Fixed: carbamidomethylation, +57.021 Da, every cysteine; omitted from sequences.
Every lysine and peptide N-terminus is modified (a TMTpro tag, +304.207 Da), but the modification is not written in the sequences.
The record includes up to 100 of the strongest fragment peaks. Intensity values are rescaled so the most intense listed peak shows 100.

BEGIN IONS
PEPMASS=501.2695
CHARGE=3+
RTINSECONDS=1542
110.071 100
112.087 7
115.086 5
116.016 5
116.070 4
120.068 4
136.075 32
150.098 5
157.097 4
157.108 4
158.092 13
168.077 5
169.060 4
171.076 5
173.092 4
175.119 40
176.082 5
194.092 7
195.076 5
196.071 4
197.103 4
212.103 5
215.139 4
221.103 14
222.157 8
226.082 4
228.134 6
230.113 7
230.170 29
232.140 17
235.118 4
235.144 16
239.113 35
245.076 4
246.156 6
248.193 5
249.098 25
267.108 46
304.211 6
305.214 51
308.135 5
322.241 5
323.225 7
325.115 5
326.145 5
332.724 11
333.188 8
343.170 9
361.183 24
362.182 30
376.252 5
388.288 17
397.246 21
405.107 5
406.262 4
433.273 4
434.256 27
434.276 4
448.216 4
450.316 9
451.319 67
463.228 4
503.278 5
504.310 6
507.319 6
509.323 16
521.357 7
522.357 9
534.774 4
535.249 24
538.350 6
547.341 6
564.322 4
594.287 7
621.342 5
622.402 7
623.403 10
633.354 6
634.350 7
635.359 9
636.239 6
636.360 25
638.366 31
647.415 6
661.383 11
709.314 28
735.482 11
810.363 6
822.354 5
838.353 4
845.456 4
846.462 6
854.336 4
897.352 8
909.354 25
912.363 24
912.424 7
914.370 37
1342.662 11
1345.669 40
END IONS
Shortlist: {"ECDEGRK": "probable"}
Elemental formula: C49[13C]14H106N14[15N]4O21S
Explained intensity: 20%
Bond coverage: 6 of 6
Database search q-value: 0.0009
Protein: Cullin-1 (Cul1, Q9WTX6)
Residues: 148-154
Species: Mus musculus
Order taken from the database: none
Fragment annotation: 451.32 y1, 304.21 y2++, 332.72 y3++, 397.25 y4++, 534.77 y6++, 434.26 b1, 594.29 b2, 709.31 b3, 838.35 b4, 647.42 y3-NH3, 406.26 a1, 810.36 a4, 112.09 imm R-NH3, 305.21 tag ion

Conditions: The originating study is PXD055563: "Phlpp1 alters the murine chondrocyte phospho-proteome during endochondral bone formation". The biological material was derived from Mus musculus. Experimental condition: material: chondrocytes; extract: total protein (unenriched); fraction: 04. Protease used: trypsin. Instrument used: Orbitrap Fusion Lumos.